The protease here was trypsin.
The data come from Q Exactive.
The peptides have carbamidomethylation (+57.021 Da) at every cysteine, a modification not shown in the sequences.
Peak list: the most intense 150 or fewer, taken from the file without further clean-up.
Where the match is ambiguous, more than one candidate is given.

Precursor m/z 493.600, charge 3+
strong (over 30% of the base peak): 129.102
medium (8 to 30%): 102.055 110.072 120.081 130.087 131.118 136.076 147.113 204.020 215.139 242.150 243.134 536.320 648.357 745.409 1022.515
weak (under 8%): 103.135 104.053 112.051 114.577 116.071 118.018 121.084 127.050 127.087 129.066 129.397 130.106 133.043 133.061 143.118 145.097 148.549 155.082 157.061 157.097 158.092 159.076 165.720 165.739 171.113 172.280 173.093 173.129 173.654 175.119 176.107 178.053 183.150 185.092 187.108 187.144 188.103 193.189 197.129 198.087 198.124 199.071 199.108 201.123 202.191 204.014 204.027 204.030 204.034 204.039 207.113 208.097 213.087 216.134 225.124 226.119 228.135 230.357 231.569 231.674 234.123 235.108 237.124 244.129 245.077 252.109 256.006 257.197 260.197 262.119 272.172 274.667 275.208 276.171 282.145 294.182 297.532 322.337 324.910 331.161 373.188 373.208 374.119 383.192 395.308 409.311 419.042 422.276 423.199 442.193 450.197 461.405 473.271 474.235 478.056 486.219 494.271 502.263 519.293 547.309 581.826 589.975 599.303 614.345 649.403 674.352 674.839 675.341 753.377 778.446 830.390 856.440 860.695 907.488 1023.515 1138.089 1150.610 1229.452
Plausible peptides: {"LQSKDEELNFKK": "99%"}
Modified residues: none; Elemental formula: C65H107N17O22; Cleavages seen: 10 of 11; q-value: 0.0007; Neutral mass: 1477.778 Da
Assigned peaks: 147.113 is y1, 275.208 is y2, 422.276 is y3, 536.320 is y4, 649.403 is y5, 778.446 is y6, 907.488 is y7, 1022.515 is y8, 1150.610 is y9, 242.150 is b2, 830.390 is b7, 129.102 is y1-H2O, 130.087 is y1-NH3, 257.197 is y2-H2O, 519.293 is y4-NH3, 674.352 is y11-H2O++, 674.839 is y11-NH3++, 225.124 is b2-NH3, 331.161 is internal SKD, 374.119 is internal DEE, 486.219 is internal EELN, 102.055 is imm. E, 120.081 is imm. F, 121.084 is imm. F isotope, 130.106 is y1-H2O isotope, 675.341 is y11-NH3++ isotope, 1023.515 is y8 isotope